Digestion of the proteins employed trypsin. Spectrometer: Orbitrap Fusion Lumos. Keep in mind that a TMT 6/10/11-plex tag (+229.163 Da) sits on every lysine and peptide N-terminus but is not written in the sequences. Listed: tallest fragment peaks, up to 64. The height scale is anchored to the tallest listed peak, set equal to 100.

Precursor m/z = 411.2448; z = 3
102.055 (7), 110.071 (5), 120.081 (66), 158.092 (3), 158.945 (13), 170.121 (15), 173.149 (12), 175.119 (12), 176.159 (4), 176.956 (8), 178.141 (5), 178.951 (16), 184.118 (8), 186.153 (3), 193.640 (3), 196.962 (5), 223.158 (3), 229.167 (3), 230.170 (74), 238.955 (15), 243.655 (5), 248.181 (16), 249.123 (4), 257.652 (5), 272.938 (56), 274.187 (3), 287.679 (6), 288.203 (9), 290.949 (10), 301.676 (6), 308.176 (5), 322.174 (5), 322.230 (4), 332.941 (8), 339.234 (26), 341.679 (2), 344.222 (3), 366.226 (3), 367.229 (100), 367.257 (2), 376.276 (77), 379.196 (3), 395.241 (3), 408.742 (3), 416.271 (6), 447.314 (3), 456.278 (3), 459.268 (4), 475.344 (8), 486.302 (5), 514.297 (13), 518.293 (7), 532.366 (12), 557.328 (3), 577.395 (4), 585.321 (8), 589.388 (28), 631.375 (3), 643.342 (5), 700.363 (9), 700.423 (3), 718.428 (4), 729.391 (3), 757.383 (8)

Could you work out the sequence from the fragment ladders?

Precursor (3+) at m/z 411.2448: neutral mass 1230.713 Da.

y ladder from the C-terminus, baseline water + proton = 19.018:
y1 376.276: +357.258 = K(+229.16)
y2 475.344: +99.068 = V
y3 532.366: +57.022 = G
y4 589.388: +57.022 = G
y5 718.428: +129.040 = E
Interval from the last y ion to the full peptide (MH+): 513.29 = a gap consistent with F + H, after taking off the terminal +229.16

b-ion series, N-terminus onward, starting at 1.007 (a proton):
b1 367.229: +366.222 = H with the terminal +229.16
b2 514.297: +147.068 = F
b3 643.342: +129.045 = E
b4 700.363: +57.021 = G
b5 757.383: +57.020 = G
Final b -> MH+ less water: 456.33 = a gap consistent with K(+229.16) + V

The peptide in the match is HFEGGVK, at 1230.713 Da by calculation.

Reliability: 99%
Identified fragments: immonium E (102.055), immonium H (110.071), immonium F (120.081), b1^2 (184.118), intact tag (230.170), b2^2 (257.652), b3^2 (322.174), a1 (339.234), b4-H2O^2 (341.679), b1 (367.229), y1 (376.276), b5^2 (379.196), y2 (475.344), a2 (486.302), b2 (514.297), y3 (532.366), y4 (589.388), b3 (643.342), b4 (700.363), y5-H2O (700.423), y5 (718.428), a5 (729.391), b5 (757.383)